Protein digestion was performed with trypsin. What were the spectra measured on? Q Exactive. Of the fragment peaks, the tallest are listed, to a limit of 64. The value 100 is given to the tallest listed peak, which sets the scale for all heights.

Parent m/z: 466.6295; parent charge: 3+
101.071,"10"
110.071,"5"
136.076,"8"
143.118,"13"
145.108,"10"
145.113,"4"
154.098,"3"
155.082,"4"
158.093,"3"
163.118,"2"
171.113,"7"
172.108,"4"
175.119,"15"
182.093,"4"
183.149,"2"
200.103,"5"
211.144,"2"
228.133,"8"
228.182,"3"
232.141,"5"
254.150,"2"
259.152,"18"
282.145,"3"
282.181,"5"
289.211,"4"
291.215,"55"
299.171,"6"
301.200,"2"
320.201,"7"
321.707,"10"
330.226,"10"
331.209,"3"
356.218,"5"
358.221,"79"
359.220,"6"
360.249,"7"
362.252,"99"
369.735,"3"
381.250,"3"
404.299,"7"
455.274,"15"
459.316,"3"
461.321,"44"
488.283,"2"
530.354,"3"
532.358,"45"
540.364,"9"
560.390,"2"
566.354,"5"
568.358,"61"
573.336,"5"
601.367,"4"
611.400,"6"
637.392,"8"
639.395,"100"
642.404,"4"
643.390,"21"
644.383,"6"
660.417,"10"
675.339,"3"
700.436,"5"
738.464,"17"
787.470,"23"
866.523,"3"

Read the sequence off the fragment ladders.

The precursor at m/z 466.6295, charge 3+, has a neutral mass of 1396.867 Da.

Reading the y ions from the C-terminus, with water plus a proton (19.018) as the start:
y1 291.215: +272.197 = K(+144.10)
y2 362.252: +71.037 = A
y3 461.321: +99.069 = V
y4 532.358: +71.037 = A
y5 660.417: +128.059 = Q
MH+ minus the last y ion: 737.46 = a gap of unknown composition

The b-ion series, read from the N-terminus, with a start of 1.007 (one proton):
b1 259.152: +258.145 = N with the terminal +144.10
b2 358.221: +99.069 = V
b3 455.274: +97.053 = P
b4 568.358: +113.084 = L/I
b5 639.395: +71.037 = A
b6 738.464: +99.069 = V
b7 866.523: +128.059 = Q

The spectrum matches (+144.10)-NVPIAVQAVAK(+144.10), whose calculated mass is 1396.865 Da. The masses do not tell L from I, so that choice is not read from the ladders.

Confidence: very high, 99%
Interpreted peaks:
b5 639.395
y2 362.252
b2 358.221
b4 568.358
y1 291.215
y4 532.358
y3 461.321
y5-NH3 643.390
b1 259.152
b6 738.464
b3 455.274
internal AV-CO 143.118
intact tag 145.108
imm Q 101.071
a2 330.226
y5 660.417
a4 540.364
internal VQ 228.133
internal AV 171.113
a5 611.400
internal AVQ 299.171
internal PIA 282.181
internal QA 200.103
internal QA-CO 172.108
internal VPIA 381.250
b7 866.523
internal PI-CO 183.149
internal PI 211.144